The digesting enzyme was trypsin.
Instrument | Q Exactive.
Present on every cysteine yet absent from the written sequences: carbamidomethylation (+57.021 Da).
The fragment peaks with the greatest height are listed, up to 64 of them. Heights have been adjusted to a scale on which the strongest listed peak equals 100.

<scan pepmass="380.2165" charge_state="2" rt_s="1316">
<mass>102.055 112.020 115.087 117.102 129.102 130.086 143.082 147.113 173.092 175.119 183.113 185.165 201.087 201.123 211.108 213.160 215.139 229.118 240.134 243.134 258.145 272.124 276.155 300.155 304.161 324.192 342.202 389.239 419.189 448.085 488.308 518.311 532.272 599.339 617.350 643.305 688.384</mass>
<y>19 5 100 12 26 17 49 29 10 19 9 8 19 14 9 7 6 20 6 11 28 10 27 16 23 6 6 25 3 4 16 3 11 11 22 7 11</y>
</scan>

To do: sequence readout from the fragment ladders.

The precursor appears at m/z 380.2165 with charge 2+; its neutral mass is 758.418 Da.

y-ion ladder, read starting at the C-terminus, from H2O plus a proton (19.018):
y1 147.113: +128.095 = K
y2 276.155: +129.042 = E
y3 389.239: +113.084 = L/I
y4 488.308: +99.069 = V
y5 617.350: +129.042 = E
y6 688.384: +71.034 = A
From the last y ion to the whole peptide (MH+): 71.04 = A

Reading from the N-terminal end, the b series starts at a proton (1.007):
b2 143.082: +142.075 = perhaps A + A
b3 272.124: +129.042 = E

AAEVLEK is the matched peptide, and its calculated mass is 758.417 Da. The mass differences alone cannot distinguish L from I.

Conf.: confident, 99%
Identified fragments: 102.055 = imm(E) | 115.087 = a2 | 129.102 = y1-H2O | 130.086 = y1-NH3 | 143.082 = b2 | 147.113 = y1 | 173.092 = int AE-CO | 185.165 = int VL-CO | 201.087 = int AE | 201.123 = int EV-CO | 211.108 = int EV-H2O | 213.160 = int VL | 215.139 = int LE-CO | 229.118 = int EV | 243.134 = int LE | 258.145 = y2-H2O | 272.124 = b3 | 276.155 = y2 | 300.155 = int AEV | 324.192 = int EVL-H2O | 342.202 = int EVL | 389.239 = y3 | 488.308 = y4 | 599.339 = y5-H2O | 617.350 = y5 | 688.384 = y6